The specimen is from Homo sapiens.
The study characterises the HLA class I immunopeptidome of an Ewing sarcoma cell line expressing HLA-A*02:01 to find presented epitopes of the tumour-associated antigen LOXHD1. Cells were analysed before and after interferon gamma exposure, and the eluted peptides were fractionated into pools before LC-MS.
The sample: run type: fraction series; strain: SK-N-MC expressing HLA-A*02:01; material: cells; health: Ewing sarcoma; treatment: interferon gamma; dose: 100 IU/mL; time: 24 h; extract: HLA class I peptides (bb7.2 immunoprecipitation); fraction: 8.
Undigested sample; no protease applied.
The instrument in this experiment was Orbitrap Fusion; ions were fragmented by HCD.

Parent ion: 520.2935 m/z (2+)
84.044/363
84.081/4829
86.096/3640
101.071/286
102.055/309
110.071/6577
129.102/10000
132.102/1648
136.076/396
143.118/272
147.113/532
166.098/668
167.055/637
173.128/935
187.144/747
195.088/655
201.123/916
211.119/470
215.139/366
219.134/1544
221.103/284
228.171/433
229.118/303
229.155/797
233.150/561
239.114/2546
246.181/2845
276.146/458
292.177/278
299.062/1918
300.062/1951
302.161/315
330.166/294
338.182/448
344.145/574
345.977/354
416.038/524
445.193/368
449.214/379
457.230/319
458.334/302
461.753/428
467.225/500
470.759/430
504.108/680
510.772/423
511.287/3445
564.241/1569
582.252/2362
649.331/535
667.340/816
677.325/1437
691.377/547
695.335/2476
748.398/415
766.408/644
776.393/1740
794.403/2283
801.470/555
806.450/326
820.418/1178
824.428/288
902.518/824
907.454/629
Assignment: HTVEDLVKV, probability 0.99
PTMs: none | Chemical formula: C46H78N12O15 | Calculated monoisotopic mass: 1038.5710 Da | Share of listed intensity explained: 61% | Backbone bonds with an ion: 8 of 8 | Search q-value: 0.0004 | Protein's organism: Homo sapiens | Order not fixed by the main ion series: none
Annotated peaks:
Imm-E-H2O	84.044
Imm-K-NH3	84.081
Imm-L/I	86.096
Imm-E	102.055
Imm-H	110.071
internal TV-CO	173.128
internal TV	201.123
a2	211.119
b2-H2O	221.103
y2-H2O	228.171
internal VE	229.118
y2-NH3	229.155
b2	239.114
y2	246.181
internal TVE	330.166
b3	338.182
internal VED	344.145
internal TVED	445.193
b4-H2O	449.214
internal VEDL	457.230
y4	458.334
b8^2	461.753
b4	467.225
prec-H2O^2	511.287
b5-H2O	564.241
b5	582.252
a6	667.340
b6-H2O	677.325
b6	695.335
a7	766.408
b7-H2O	776.393
b7	794.403
y7	801.470
y8	902.518